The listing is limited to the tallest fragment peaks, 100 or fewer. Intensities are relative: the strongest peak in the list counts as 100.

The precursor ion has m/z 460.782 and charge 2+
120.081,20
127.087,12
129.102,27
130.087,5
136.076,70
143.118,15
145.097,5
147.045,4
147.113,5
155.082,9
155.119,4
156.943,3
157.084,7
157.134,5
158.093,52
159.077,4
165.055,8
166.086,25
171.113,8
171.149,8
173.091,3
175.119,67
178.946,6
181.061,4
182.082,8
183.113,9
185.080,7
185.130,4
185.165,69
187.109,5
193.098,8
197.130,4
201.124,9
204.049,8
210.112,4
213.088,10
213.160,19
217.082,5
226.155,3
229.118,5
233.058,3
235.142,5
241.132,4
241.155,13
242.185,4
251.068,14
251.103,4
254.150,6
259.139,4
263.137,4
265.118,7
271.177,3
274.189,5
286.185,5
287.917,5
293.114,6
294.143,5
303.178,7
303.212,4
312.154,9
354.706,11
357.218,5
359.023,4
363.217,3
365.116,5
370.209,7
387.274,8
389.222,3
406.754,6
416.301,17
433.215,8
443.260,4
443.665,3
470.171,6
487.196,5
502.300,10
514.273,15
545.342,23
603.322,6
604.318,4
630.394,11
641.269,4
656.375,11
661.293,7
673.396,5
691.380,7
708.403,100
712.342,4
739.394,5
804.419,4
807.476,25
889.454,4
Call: IVYELKR (confidence 99%)
Theoretical neutral mass: 919.5491 Da; Explained intensity: 49%; Cleavages seen: 6 of 6; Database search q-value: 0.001; Measured neutral mass: 919.549 Da; Order taken from the database: none
Ions assigned: 136.076 (imm. Y); 158.093 (y1-NH3); 175.119 (y1); 185.165 (a2); 213.160 (b2); 235.142 (internal VY-CO); 242.185 (internal LK); 263.137 (internal VY); 265.118 (internal YE-CO); 286.185 (y2-NH3); 293.114 (internal YE); 303.212 (y2); 354.706 (y5²⁺); 416.301 (y3); 545.342 (y4); 691.380 (y5-NH3); 708.403 (y5); 807.476 (y6)

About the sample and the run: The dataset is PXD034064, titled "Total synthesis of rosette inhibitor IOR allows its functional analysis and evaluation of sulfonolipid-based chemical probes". Proteins were cut into peptides with trypsin.